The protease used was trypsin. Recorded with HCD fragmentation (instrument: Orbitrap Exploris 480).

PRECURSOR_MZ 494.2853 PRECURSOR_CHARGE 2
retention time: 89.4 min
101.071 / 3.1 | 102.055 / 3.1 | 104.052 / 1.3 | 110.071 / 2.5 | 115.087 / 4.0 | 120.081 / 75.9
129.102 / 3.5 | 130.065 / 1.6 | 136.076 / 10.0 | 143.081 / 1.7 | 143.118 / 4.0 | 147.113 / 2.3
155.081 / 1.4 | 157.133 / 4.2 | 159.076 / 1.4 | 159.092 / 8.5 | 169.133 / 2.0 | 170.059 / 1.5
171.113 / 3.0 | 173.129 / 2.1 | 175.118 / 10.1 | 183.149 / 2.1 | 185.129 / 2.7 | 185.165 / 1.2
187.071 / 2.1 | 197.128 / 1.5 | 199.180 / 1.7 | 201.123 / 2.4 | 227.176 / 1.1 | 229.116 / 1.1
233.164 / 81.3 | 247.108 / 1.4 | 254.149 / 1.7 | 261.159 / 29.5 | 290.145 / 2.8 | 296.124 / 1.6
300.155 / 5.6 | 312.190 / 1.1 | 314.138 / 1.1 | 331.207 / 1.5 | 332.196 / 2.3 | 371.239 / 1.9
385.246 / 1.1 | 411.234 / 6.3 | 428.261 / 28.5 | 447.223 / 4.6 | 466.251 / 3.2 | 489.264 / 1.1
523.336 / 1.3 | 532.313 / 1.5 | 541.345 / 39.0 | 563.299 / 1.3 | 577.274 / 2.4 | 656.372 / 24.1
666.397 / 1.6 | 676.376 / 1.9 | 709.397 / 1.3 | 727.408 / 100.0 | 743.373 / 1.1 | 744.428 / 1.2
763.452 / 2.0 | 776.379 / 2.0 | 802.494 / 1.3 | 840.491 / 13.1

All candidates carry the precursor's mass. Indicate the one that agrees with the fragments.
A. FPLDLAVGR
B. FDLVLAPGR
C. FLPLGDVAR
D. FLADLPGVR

The answer is D.

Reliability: 99%
Assigned peaks: y1 (175.118); y3 (331.207); y4 (428.261); y5 (541.345); y6 (656.372); y7 (727.408); y8 (840.491); b2 (261.159); b3 (332.196); b4 (447.223); y4-NH3 (411.234); y7-H2O (709.397); a2 (233.164); internal PG (155.081); internal LA-CO (157.133); internal AD-CO (159.076); internal LA (185.129); internal AD (187.071); internal DL-CO (201.123); internal DL (229.116); internal PGV (254.149); internal LAD (300.155); imm(F) (120.081)